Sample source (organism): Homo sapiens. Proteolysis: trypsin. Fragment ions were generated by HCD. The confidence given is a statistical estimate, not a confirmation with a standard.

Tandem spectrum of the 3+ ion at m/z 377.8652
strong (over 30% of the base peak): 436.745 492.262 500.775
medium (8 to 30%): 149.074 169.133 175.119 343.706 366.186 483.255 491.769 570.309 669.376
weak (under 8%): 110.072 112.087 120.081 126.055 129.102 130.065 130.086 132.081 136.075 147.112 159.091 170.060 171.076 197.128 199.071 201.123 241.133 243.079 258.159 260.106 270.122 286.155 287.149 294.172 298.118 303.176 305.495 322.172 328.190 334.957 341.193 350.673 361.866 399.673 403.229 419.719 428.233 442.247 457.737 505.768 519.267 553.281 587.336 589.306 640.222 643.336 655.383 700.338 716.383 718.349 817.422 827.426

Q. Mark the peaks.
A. y1 175.119; y2 303.176; y4 587.336; y4^2 294.172; y5^2 343.706; y6^2 436.745; y7^2 500.775; b2 260.106; y3-NH3 442.247; y4-NH3 570.309; y5-NH3 669.376; y6-NH3^2 428.233; y7-NH3^2 492.262; b2-NH3 243.079; internal-WV-CO 258.159; internal-WV 286.155; R-NH3 immonium 112.087; W immonium 159.091

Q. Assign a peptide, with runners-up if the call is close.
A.
* MQWVQRQR: 99%
Probably co-isolated: ESPVEFTGHK (3+), giving y1 147.112; y3 341.193; y5 589.306; y6 718.349; y7 817.422